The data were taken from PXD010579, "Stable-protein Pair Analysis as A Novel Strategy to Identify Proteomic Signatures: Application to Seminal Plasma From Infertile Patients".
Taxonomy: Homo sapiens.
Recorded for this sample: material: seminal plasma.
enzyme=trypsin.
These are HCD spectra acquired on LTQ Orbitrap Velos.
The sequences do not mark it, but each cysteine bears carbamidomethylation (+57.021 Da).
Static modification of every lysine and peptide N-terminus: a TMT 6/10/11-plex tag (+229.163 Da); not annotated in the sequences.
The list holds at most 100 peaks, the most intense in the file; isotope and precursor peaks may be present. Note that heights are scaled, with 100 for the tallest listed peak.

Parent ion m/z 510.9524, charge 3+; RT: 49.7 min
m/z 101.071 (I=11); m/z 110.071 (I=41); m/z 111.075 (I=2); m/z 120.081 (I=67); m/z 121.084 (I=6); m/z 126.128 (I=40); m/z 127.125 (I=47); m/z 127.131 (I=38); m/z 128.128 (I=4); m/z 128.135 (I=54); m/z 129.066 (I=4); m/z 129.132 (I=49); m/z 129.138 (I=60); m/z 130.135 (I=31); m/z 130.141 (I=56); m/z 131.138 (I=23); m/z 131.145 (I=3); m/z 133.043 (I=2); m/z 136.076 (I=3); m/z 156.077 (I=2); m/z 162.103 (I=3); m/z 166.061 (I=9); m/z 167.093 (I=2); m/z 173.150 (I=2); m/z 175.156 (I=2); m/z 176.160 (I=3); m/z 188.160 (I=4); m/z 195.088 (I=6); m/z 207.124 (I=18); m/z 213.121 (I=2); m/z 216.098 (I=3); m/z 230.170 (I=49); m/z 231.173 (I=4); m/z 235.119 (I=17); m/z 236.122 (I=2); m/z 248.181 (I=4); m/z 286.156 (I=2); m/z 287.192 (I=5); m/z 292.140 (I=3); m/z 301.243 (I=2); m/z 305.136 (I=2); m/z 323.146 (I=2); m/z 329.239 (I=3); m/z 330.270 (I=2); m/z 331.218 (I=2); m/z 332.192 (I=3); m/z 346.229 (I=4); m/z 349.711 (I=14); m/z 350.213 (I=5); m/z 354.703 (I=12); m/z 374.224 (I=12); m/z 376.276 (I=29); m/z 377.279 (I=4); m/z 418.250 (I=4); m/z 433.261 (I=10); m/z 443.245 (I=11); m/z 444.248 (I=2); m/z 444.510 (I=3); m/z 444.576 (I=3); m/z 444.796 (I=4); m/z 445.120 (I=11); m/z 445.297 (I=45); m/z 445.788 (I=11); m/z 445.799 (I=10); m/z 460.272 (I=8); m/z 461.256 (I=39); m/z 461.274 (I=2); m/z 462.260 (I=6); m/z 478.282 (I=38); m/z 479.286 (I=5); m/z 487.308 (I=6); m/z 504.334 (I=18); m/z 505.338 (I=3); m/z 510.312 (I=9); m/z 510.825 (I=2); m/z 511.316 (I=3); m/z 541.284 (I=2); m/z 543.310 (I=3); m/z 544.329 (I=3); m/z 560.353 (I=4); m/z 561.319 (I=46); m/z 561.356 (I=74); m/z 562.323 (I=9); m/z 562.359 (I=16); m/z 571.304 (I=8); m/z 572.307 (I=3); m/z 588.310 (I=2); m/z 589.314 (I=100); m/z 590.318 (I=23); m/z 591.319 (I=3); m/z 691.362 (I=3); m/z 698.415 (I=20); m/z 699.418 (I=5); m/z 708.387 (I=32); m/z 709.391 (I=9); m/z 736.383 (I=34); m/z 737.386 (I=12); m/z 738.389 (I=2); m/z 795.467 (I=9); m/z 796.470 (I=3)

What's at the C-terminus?
Lysine, K.

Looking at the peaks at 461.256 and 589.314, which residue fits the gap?
That is a gap of 128.058, so it matches glutamine (Q) (residue mass 128.059).

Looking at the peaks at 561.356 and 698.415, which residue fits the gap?
The spacing comes out at 137.059. That corresponds to histidine (H), residue mass 137.059.

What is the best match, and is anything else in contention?
GSSQFPHGQK (prob. 0.99)

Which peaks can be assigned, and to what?
  589.314 b4
  561.356 y3
  120.081 imm F
  129.138 reporter ion
  130.141 reporter ion
  128.135 reporter ion
  230.170 whole tag
  129.132 reporter ion
  127.125 reporter ion
  561.319 a4
  110.071 imm H
  126.128 reporter ion
  461.256 b3
  127.131 reporter ion
  736.383 b5
  708.387 a5
  130.135 reporter ion
  376.276 y1
  590.318 b4 isotope
  131.138 reporter ion
  698.415 y4
  504.334 y2
  207.124 int PH-28
  235.119 int PH
  562.359 y3 isotope
  349.711 y4(2+)
  374.224 b2
  737.386 b5 isotope
  443.245 b3-18
  101.071 imm Q
  433.261 a3
  795.467 y5
  709.391 a5 isotope
  562.323 a4 isotope
  571.304 b4-18
  462.260 b3 isotope
  195.088 int HG
  121.084 imm F isotope
  487.308 y2-17
  699.418 y4 isotope
  287.192 b1
  350.213 y4(2+) isotope
  346.229 a2
  128.128 reporter ion
  231.173 whole tag isotope
  377.279 y1 isotope
  796.470 y5 isotope
  544.329 y3-17
  216.098 int SQ
  505.338 y2 isotope
  131.145 reporter ion
  292.140 int PHG
  591.319 b4 2nd isotope
  572.307 b4-18 isotope
  111.075 imm H isotope
  236.122 int PH isotope
  444.248 b3-18 isotope
  323.146 int HGQ
  738.389 b5 2nd isotope
  167.093 int HG-28